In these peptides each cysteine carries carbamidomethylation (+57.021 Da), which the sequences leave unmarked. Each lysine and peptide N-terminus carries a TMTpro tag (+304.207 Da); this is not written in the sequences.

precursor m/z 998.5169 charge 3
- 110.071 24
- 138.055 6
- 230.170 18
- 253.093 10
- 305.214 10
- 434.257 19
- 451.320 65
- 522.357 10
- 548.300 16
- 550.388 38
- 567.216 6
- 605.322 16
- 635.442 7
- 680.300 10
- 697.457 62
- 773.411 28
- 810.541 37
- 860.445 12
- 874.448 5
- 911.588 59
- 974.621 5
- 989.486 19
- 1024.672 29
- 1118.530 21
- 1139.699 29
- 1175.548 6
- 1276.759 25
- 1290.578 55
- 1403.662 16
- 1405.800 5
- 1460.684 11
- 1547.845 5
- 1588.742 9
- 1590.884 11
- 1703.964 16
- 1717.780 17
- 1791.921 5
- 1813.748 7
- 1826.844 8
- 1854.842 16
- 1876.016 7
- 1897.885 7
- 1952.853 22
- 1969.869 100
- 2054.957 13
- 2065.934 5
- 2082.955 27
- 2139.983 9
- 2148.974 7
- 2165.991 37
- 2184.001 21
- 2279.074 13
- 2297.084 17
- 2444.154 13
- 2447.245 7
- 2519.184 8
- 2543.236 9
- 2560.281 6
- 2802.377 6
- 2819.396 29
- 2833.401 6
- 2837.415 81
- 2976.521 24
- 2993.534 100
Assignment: ENGPASEEGDLGQEHDITLFVK
P(correct): 99%
Mods: only the fixed ones
Molecular formula: C118[13C]14H207N29[15N]4O45
Calculated monoisotopic mass: 2992.5275 Da
Explained intensity: 80%
Bond coverage: 20 of 21
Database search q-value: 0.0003
Protein match: Chloride intracellular channel protein 6 (Clic6, Q811Q2)
Protein's organism: Rattus norvegicus
Observed mass: 2992.529 Da
Annotation: 1969.869 b16 | 2993.534 p | 451.320 y1 | 697.457 y3 | 911.588 y5 | 1290.578 b10 | 550.388 y2 | 810.541 y4 | 2165.991 b18-H2O | 1139.699 y7 | 1024.672 y6 | 773.411 b5 | 2082.955 b17 | 1276.759 y8 | 110.071 imm H | 1952.853 b16-NH3 | 2184.001 b18 | 1118.530 b8 | 434.257 b1 | 989.486 b7 | 1717.780 b14 | 2297.084 b19 | 1403.662 b11 | 605.322 b3 | 1703.964 y12 | 1854.842 b15 | 548.300 b2 | 2054.957 a17 | 2279.074 b19-H2O | 2444.154 b20 | 860.445 b6 | 1590.884 y11 | 1460.684 b12 | 305.214 tag ion | 253.093 int(HD) | 1588.742 b13 | 2543.236 b21 | 1826.844 a15 | 1876.016 y14 | 2560.281 y21 | 1175.548 b9 | 1405.800 y9 | 2065.934 b17-NH3

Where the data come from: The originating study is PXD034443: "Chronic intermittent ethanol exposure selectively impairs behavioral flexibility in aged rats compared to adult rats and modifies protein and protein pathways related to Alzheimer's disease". organism=Rattus norvegicus. The sample: material: hippocampus; time: young adult (8 weeks old at start); tmt mix: ethanol gavage and water gavage rats; fraction: 15. The protease used was trypsin. Instrument: Q Exactive HF.